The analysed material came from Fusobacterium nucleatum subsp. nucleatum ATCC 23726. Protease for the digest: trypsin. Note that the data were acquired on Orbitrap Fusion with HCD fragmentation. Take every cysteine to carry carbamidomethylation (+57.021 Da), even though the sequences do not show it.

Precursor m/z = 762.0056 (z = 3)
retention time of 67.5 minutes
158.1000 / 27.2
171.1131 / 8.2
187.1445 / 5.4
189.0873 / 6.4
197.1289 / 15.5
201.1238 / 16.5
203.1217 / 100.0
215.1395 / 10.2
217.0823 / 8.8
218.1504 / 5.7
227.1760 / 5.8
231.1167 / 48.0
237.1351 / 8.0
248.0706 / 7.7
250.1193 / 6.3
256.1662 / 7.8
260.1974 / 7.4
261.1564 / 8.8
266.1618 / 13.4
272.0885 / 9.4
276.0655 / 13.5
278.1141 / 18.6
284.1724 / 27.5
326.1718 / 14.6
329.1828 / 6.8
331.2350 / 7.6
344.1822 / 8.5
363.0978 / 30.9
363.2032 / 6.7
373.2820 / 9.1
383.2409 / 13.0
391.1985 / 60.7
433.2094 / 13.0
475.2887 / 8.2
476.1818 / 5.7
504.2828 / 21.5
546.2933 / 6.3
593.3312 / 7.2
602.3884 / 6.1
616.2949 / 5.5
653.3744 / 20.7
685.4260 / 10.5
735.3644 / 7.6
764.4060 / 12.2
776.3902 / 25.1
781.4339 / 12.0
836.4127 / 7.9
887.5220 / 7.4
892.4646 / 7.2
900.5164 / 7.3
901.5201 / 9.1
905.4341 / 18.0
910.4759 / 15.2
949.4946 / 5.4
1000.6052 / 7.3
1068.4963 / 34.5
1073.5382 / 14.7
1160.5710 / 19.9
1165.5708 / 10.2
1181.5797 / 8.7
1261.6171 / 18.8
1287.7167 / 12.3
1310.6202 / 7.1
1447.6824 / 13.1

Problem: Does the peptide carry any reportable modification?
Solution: No, there is none to report.

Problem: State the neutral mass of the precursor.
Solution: Subtract 1.00728 from the m/z and multiply the result by 3: 2282.995 Da.

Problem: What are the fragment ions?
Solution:
mz,ion
203.1217,a2
231.1167,b2
266.1618,y2-H2O
284.1724,y2
363.0978,internal SCD
383.2409,y3
476.1818,internal ISCD
653.3744,y6
764.4060,y7-NH3
781.4339,y7
892.4646,y8-H2O
910.4759,y8
1073.5382,y9
1160.5710,y10
1261.6171,y11
1447.6824,y13

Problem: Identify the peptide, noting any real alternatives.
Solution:
- MVISCDMGETSYEQGNVVHK [99%]

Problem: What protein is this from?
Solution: 3-oxoacyl-[acyl-carrier-protein] reductase (fabG, D5RE93), residues 37 to 56.

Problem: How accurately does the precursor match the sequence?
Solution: Error in ppm: -0.9 (calculated m/z 762.0063).

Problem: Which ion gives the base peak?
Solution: The peak at m/z 203.1217 is the ion a2, which here means the first 2 residues (MV), charge 1+, minus CO.

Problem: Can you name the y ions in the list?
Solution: y2, y3, y6, y7, y8, y9, y10, y11 and y13.